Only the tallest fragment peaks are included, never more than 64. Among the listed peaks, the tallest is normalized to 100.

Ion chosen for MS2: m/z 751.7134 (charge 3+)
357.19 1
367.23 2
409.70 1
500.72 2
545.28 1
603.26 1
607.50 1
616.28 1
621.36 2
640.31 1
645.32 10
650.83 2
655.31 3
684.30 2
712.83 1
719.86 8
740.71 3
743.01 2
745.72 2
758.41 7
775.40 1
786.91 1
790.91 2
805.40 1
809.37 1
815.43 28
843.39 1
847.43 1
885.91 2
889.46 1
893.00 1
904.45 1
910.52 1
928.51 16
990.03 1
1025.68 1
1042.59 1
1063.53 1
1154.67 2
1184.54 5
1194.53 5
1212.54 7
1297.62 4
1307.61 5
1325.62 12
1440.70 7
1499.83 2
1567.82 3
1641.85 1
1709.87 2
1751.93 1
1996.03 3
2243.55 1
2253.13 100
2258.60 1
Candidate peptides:
#1 EEGWLAEHM[Oxidation]LILGITNPEGK	90%
Formula: C100H157N25O32S | Theoretical neutral mass: 2252.1147 Da | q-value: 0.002 | From protein: Phosphoenolpyruvate carboxykinase, cytosolic [GTP] (Pck1, Q9Z2V4) | Residues: 257-276 | Protein's organism: Mus musculus | Order not shown by the fragments: E1-W4, L5-A6, E7-M9, N16-K20
Ion assignments: 645.32: y6 | 758.41: y7 | 815.43: y8 | 928.51: y9 | 1154.67: y11 | 1567.82: y14 | 1751.93: y16 | 1212.54: b10 | 1325.62: b11 | 719.86: b12^2 | 1709.87: b15 | 775.40: y14-H2O^2 | 1194.53: b10-H2O | 1307.61: b11-H2O | 1184.54: a10 | 1297.62: a11 | 745.72: parent-H2O^3 | 2253.13: parent | 357.19: internal GWL

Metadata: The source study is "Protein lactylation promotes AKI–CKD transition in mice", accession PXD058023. The sample was taken from Mus musculus. Protein digestion was performed with trypsin. Recorded on timsTOF Pro. These are deconvoluted peaks, so an ion of higher charge, the precursor included, can appear at its 1+ m/z.